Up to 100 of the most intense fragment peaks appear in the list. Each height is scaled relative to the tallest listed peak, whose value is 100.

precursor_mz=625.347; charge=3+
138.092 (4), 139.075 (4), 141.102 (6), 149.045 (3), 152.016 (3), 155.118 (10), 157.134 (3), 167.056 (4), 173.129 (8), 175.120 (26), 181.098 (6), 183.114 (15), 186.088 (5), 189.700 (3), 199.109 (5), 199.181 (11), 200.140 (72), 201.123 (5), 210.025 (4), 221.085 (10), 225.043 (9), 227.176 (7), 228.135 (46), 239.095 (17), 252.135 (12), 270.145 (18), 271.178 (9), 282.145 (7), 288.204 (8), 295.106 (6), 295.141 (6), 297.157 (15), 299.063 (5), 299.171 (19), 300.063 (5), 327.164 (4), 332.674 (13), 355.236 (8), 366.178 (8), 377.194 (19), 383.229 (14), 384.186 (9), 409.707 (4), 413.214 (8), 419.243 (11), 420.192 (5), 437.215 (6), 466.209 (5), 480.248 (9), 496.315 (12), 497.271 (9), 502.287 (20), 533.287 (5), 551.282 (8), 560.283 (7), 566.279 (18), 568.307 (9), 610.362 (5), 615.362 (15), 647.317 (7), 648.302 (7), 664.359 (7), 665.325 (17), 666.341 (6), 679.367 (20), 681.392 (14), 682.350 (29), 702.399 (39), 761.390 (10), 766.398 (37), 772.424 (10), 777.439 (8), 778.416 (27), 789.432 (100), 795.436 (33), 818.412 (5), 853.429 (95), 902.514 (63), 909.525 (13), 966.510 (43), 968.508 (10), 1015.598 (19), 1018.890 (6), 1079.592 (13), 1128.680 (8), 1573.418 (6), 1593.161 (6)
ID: NLANPTALLLSSIM[+15.9949]MLR
Chance of being right: 0.95
Not ruled out: none found
Chemical formula: C81H144N22O24S2; Theoretical neutral mass: 1873.0165 Da; Intensity explained: 71%; Bond coverage: 13 of 16; Organism: Gibberella zeae
Assignments:
175.12 → y1
288.20 → y2
419.24 → y3
566.28 → y4
679.37 → y5
766.40 → y6
853.43 → y7
966.51 → y8
1079.59 → y9
228.14 → b2
299.17 → b3
413.21 → b4
682.35 → b7
795.44 → b8
615.36 → y5-CH4SO
702.40 → y6-CH4SO
789.43 → y7-CH4SO
902.51 → y8-CH4SO
1015.60 → y9-CH4SO
1128.68 → y10-CH4SO
282.15 → b3-NH3
665.33 → b7-NH3
778.42 → b8-NH3
200.14 → a2
271.18 → a3
173.13 → LS-CO internal
181.10 → PT-H2O internal
183.11 → LS-H2O internal
186.09 → AN internal
199.11 → PT internal
199.18 → LL-CO internal
201.12 → LS internal
227.18 → LL internal
252.14 → PTA-H2O internal
270.15 → PTA internal
383.23 → PTAL internal
384.19 → ANPT internal
496.32 → PTALL internal

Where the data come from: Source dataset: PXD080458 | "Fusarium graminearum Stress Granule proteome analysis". The material is from Fusarium graminearum. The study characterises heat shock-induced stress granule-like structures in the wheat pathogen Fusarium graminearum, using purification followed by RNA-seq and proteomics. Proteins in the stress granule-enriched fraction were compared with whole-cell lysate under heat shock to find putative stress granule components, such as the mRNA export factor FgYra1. The sample: extract: stress granule-enriched fraction. The digestion used trypsin. Note that the instrument was Q Exactive.